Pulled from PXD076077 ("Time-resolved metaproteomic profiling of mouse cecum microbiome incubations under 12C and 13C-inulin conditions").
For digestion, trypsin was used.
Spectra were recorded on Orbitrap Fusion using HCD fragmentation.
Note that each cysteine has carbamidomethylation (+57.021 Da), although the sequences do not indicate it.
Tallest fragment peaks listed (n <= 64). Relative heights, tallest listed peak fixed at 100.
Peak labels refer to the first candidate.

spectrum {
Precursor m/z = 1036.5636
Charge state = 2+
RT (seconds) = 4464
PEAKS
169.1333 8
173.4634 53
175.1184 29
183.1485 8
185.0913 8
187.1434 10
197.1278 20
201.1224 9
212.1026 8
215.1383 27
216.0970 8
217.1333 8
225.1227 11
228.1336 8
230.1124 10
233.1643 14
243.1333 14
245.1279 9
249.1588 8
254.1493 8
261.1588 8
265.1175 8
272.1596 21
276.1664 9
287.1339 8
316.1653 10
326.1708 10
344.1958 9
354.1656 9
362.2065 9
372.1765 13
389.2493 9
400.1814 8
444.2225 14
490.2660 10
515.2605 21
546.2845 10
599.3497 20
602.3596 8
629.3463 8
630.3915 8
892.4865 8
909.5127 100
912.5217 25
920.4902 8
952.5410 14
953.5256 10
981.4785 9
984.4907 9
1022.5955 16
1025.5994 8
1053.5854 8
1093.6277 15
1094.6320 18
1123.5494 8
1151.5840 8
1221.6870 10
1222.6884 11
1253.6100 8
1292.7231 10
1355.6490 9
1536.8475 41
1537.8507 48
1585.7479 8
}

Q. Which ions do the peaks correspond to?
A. 175.12: y1 +R, 599.35: y5, 909.51: y8 +PNV, 1022.60: y9 +I, 1093.63: y10 +A, 1221.69: y11 +Q, 1292.72: y12 +A, 1536.85: y14 +PF, 272.16: b3 +SAI, 892.49: y8-NH3, 254.15: b3-H2O, 316.17: PFA internal, 444.22: PFAQ internal, 515.26: PFAQA internal, 1094.63: y10 isotope, 1222.69: y11 isotope, 1537.85: y14 isotope

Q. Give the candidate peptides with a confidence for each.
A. {"SAIYTPFAQAIPNVPVIDR": "99%"}

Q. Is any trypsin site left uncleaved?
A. No site was missed.

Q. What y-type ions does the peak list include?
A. y1, y5, y8, y9, y10, y11, y12 and y14.

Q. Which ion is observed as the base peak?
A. mz=909.5127; ion=y8; description=the last 8 residues (PNVPVIDR), charge 1+

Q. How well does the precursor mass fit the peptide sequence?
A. Calculation gives m/z 1036.5624, hence an error of +1.2 ppm.